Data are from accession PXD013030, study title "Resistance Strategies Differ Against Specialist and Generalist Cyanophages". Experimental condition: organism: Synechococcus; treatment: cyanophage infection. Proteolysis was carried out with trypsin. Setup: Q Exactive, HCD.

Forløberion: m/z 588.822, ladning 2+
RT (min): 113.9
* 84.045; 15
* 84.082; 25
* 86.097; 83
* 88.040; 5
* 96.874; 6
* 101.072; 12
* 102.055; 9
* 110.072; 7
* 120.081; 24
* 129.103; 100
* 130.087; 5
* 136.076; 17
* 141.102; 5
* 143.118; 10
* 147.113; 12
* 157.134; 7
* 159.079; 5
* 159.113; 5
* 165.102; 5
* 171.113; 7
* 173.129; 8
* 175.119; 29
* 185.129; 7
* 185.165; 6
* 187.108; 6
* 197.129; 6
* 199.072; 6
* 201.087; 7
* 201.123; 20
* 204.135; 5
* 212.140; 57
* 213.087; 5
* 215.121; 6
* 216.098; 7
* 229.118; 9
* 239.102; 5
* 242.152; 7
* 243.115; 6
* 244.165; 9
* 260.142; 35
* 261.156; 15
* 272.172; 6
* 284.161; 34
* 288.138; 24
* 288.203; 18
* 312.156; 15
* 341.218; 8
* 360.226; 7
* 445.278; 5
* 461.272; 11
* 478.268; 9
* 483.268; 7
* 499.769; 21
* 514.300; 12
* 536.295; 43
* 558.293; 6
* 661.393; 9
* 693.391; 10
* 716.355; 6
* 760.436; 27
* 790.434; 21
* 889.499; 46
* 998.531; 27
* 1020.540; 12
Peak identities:
147.113 → y1+ +K
204.135 → y2+ +G
261.156 → y3+ +G
360.226 → y4+ +V
461.272 → y5+ +T
661.393 → y7+ +SI
790.434 → y8+ +E
889.499 → y9+ +V
1020.540 → y10+ +M
288.138 → b2+ +(cam)-VM
130.087 → y1-NH3+
187.108 → y2-NH3+
129.103 → a1+
260.142 → a2+
84.045 → immonium E-H2O
84.082 → immonium K-NH3
86.097 → immonium L/I
102.055 → immonium E
Putative peptide: (cam)-VMVESITVGGK
Probability correct: 80%
Observed mass: 1175.629 Da